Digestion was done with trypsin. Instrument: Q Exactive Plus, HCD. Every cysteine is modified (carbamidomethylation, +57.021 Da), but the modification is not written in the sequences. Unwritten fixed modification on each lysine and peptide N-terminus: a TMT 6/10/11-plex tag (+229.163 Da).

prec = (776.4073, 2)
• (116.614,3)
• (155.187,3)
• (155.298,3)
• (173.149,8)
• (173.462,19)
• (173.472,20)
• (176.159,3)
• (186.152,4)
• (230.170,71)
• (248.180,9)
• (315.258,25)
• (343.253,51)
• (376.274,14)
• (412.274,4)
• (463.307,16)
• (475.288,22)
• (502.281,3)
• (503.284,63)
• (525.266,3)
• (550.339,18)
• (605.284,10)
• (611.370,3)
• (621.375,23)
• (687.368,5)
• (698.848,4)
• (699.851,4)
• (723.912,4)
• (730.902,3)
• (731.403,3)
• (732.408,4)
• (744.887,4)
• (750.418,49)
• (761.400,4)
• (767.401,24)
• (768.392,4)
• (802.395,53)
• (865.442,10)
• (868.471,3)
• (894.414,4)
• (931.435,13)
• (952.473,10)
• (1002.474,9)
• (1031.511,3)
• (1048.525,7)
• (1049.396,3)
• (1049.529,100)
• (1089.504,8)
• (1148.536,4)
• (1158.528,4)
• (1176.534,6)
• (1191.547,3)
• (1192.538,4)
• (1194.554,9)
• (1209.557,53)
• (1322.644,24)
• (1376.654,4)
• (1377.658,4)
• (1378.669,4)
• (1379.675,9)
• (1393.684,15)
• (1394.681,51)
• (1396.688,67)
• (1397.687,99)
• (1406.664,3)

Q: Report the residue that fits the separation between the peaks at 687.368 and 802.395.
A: Between the peaks lies a gap of 115.027, matching aspartate (D), for which the residue mass is 115.027.

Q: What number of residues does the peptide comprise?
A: A total of 10 residues.

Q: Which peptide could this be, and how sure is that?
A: LCPSDEASSK, probability 0.99

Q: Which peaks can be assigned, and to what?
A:
| m/z | ion |
|---|---|
| 1049.529 | y8 |
| 230.170 | cleaved tag |
| 503.284 | b2 |
| 802.395 | b5 |
| 1209.557 | y9 |
| 343.253 | b1 |
| 750.418 | y5 |
| 315.258 | a1 |
| 767.401 | prec-H2O 2+ |
| 621.375 | y4 |
| 475.288 | a2 |
| 550.339 | y3 |
| 463.307 | y2 |
| 376.274 | y1 |
| 931.435 | b6 |
| 605.284 | y9 2+ |
| 952.473 | y7 |
| 865.442 | y6 |
| 1002.474 | b7 |
| 1089.504 | b8 |
| 1176.534 | b9 |
| 687.368 | b4 |
| 732.408 | y5-H2O |
| 1192.538 | y9-NH3 |
| 1158.528 | b9-H2O |
| 1148.536 | a9 |
| 1031.511 | y8-H2O |
| 525.266 | y8 2+ |
| 1191.547 | y9-H2O |

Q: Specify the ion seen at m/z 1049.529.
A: The identity of the m/z 1049.529 peak is y8: the last 8 residues (PSDEASSK), charge 1+.

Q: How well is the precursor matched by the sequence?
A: With a calculated m/z of 776.4081, the error comes to -1.0 ppm.

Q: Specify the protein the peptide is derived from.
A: Putative phenylalanine protein (CTHT_0020200, G0S396, Chaetomium thermophilum), residues 328 to 337.

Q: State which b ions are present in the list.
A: b1, b2, b4, b5, b6, b7, b8 and b9.